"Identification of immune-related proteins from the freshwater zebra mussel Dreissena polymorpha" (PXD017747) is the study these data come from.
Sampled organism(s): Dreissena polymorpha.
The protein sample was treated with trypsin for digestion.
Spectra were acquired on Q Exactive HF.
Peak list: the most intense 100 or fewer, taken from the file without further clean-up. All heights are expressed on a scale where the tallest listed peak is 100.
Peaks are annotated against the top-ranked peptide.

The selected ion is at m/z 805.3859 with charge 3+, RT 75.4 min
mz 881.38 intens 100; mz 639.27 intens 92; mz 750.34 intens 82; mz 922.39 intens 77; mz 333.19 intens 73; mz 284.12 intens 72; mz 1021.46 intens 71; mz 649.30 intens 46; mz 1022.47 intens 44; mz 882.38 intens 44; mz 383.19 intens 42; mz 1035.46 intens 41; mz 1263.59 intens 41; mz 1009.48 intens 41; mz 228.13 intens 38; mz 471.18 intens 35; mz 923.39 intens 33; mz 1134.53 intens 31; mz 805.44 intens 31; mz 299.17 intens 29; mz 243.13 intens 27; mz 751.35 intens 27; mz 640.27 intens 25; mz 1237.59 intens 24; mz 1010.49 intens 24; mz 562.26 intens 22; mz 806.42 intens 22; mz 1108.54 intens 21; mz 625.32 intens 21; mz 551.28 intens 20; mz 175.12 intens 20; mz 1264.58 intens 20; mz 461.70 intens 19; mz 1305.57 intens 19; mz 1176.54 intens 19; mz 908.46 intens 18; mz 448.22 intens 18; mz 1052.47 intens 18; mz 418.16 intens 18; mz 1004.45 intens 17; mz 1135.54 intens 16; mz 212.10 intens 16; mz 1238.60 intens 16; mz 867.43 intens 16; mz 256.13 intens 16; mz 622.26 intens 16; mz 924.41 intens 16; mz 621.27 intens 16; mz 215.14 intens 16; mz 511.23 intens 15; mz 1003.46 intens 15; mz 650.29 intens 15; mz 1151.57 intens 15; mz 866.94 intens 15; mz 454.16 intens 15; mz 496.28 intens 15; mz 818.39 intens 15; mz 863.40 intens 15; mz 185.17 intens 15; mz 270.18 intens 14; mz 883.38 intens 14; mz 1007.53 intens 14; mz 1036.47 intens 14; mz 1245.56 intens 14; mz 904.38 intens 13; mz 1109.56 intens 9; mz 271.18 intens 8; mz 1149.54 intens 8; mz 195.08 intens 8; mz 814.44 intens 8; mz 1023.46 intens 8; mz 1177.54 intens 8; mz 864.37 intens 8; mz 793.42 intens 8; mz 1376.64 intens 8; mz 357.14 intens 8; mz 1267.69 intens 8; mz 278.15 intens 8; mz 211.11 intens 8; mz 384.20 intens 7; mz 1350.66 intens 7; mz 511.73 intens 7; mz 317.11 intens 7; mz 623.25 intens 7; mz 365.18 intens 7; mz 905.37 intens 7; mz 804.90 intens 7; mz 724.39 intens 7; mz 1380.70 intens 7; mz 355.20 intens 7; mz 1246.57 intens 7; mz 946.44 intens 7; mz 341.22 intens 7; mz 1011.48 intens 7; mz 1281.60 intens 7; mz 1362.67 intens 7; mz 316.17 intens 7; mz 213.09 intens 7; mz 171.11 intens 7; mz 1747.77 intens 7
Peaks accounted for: [(333.19, "y2+"), (448.22, "y3+"), (562.26, "y4+"), (649.30, "y5+"), (750.34, "y6+"), (881.38, "y7+"), (1052.47, "y8+"), (1151.57, "y9+"), (212.10, "b2+"), (471.18, "b5+"), (639.27, "b7+"), (922.39, "b10+"), (1021.46, "b11+"), (1134.53, "b12+"), (1263.59, "b13+"), (316.17, "y2-NH3+"), (1035.46, "y8-NH3+"), (195.08, "b2-NH3+"), (454.16, "b5-NH3+"), (621.27, "b7-H2O+"), (904.38, "b10-H2O+"), (1003.46, "b11-H2O+"), (213.09, "int. PD"), (215.14, "int. IE-CO"), (243.13, "int. IE"), (256.13, "int. SPA"), (271.18, "int. VK[Carbamyl]"), (284.12, "int. PGE"), (317.11, "int. SND"), (357.14, "int. PDGS"), (383.19, "int. PGEV"), (418.16, "int. TSND"), (496.28, "int. PGEVI"), (551.28, "int. PAPGEV"), (625.32, "int. PGEVIE"), (384.20, "int. PGEV iso1"), (640.27, "b7+ iso1"), (751.35, "y6+ iso1"), (882.38, "y7+ iso1"), (883.38, "y7+ iso2"), (905.37, "b10-H2O+ iso1"), (923.39, "b10+ iso1"), (1004.45, "b11-H2O+ iso1"), (1022.47, "b11+ iso1"), (1036.47, "y8-NH3+ iso1"), (1135.54, "b12+ iso1")]
Proposed peptides: {"NPDGSPAPGEVIEVK[Carbamyl]MTSNDWK": "good, 85%"}
Modifications: carbamylation on K15 | Explained intensity: 65% | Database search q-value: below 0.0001 | Protein's organism: Dreissena polymorpha | Stretches of unproven order: N1-P2, D3-S5, P6-A7, P8-E10, W21-K22